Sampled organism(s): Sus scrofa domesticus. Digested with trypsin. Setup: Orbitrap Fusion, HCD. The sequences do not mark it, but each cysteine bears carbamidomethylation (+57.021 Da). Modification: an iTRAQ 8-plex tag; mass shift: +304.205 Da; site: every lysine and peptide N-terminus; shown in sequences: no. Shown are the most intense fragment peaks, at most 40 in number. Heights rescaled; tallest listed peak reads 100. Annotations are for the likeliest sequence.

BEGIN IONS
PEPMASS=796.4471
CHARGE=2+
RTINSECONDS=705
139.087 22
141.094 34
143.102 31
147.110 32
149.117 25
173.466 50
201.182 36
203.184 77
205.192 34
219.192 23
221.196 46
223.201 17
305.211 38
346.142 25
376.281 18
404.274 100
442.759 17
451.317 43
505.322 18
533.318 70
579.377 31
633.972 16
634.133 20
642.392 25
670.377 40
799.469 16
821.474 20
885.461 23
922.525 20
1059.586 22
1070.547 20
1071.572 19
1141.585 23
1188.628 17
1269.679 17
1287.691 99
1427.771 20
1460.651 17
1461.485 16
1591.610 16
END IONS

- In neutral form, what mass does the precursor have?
  First m/z − 1.00728, then × 2: 1590.880 Da.

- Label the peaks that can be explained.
  404.274  b1
533.318  b2
451.317  y1
670.377  b3
305.211  tag ion
579.377  y3
642.392  a3
885.461  b5
1141.585  b8
1059.586  y7
922.525  y6
1070.547  b7
821.474  y5
376.281  a1
505.322  a2
1188.628  y8

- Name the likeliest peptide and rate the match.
  1) VEHTNQGAK (0.99)